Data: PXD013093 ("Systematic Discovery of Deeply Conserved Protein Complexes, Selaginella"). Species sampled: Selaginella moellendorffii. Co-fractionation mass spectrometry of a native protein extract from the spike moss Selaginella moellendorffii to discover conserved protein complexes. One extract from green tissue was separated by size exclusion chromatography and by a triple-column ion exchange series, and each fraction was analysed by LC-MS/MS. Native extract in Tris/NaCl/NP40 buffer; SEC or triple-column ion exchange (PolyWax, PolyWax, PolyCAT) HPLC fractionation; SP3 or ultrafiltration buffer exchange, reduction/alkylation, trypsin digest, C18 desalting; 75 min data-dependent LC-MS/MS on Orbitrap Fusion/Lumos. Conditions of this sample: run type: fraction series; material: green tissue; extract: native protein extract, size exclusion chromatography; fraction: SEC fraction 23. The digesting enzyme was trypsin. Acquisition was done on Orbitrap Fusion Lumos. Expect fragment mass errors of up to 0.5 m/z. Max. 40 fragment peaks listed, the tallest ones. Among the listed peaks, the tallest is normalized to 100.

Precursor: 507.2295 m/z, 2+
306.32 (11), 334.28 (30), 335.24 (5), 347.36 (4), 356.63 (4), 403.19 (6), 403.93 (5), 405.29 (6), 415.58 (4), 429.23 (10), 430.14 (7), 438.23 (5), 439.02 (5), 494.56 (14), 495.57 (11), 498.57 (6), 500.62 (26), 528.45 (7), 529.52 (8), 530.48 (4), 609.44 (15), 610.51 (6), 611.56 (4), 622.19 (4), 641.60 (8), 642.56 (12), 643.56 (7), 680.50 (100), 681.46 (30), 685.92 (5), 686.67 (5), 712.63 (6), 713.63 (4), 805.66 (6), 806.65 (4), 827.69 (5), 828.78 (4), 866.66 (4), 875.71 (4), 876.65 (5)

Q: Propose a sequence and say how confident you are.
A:
- FWADFGDR - confident

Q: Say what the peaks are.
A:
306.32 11 a(2)
334.28 30 b(2)
335.24 5 ?
347.36 4 y(3)
356.63 4 ?
403.19 6 ?
403.93 5 ?
405.29 6 b(3)
415.58 4 ?
429.23 10 ?
430.14 7 ?
438.23 5 ?
439.02 5 ?
494.56 14 y(4)
495.57 11 ?
498.57 6 ?
500.62 26 ?
528.45 7 ?
529.52 8 ?
530.48 4 ?
609.44 15 y(5)
610.51 6 y(5) 13C
611.56 4 ?
622.19 4 ?
641.60 8 ?
642.56 12 ?
643.56 7 ?
680.50 100 y(6)
681.46 30 y(6) 13C
685.92 5 ?
686.67 5 ?
712.63 6 ?
713.63 4 ?
805.66 6 ?
806.65 4 ?
827.69 5 ?
828.78 4 ?
866.66 4 y(7)
875.71 4 ?
876.65 5 ?

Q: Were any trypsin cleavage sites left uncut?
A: None were missed.

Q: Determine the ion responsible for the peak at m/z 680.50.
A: It is y(6) at m/z 680.50: the last 6 residues (ADFGDR), charge 1+.